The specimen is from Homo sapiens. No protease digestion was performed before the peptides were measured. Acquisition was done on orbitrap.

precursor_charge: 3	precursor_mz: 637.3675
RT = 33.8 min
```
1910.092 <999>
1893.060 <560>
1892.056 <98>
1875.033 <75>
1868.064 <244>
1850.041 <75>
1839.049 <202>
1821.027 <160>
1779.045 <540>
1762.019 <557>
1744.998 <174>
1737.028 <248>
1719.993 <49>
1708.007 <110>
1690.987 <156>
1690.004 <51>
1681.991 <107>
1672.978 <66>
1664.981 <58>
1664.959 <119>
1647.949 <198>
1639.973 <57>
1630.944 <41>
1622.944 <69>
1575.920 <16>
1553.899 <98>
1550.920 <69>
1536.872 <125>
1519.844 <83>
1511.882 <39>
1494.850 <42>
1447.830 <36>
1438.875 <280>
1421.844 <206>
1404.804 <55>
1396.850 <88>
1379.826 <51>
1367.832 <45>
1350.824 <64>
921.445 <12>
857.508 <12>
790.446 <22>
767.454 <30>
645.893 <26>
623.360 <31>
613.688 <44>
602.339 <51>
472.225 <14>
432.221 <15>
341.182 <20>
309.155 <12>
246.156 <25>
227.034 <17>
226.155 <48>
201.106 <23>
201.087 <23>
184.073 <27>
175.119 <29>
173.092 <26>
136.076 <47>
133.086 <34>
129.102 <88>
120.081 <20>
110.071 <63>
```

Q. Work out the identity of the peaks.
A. 1910.092: precursor, 1762.019: y15-NH3, 1779.045: y15, 1438.875: y12, 1421.844: y12-NH3, 1821.027: b15, 1536.872: y13-NH3, 1681.991: y14, 1553.899: y13, 246.156: y2, 201.106: a2, 341.182: int(PKD), 432.221: y4, 472.225: b4, 857.508: y7

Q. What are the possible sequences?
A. MPKDIQLARRIRGERA
Confidence in the match: 99%

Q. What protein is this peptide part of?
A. Histone H3.3 (H3-3A, P84243), residues 121 to 136 (other genes whose proteins hold it: 4).

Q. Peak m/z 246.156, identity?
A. The peak at m/z 246.156 is the ion y2, which here means the last 2 residues (RA), charge 1+.